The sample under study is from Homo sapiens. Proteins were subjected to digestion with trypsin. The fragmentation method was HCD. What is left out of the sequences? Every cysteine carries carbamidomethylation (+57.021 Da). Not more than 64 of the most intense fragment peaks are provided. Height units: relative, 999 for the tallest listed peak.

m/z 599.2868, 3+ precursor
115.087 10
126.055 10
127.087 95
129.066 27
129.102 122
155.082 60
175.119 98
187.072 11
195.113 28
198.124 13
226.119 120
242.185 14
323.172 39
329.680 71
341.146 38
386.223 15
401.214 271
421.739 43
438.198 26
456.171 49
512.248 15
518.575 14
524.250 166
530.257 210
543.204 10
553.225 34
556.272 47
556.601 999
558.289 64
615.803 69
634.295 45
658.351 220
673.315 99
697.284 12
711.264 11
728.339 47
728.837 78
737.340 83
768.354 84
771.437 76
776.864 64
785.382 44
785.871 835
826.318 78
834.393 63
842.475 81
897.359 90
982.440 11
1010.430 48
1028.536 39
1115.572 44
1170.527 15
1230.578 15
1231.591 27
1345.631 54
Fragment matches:
556.601	y15³⁺
785.871	y14²⁺
401.214	y3
658.351	y5
530.257	y4
524.250	y14³⁺
226.119	b3
673.315	y12²⁺
175.119	y1
127.087	internal-GP-CO
737.340	y13²⁺
842.475	y7
728.837	y13-NH3²⁺
771.437	y6
329.680	y5²⁺
615.803	y11²⁺
776.864	y14-H2O²⁺
558.289	y10²⁺
834.393	y15²⁺
155.082	internal-GP
1345.631	y12
456.171	internal-PQDN[Deamidated]
728.339	y13-H2O²⁺
1115.572	y10
421.739	y7²⁺
323.172	b4
1028.536	y9
341.146	internal-PQD
553.225	internal-PPQDN[Deamidated]
195.113	internal-PP
129.066	b2
438.198	internal-PPQD
512.248	y4-H2O
386.223	y6²⁺
242.185	internal-LK
198.124	a3
187.072	internal-GE
543.204	internal-PQDN[Deamidated]S
Best hit: AGPPQDN[Deamidated]SGEALKEPER (99%)
PTMs: deamidation on N7
Monoisotopic mass: 1794.8384 Da
Precursor mass error: +0.1 ppm
Intensity explained: 86%
Bonds covered: 13 of 16
Protein match: DENN domain-containing protein 2D (DENND2D, Q9H6A0)
Neutral mass: 1794.839 Da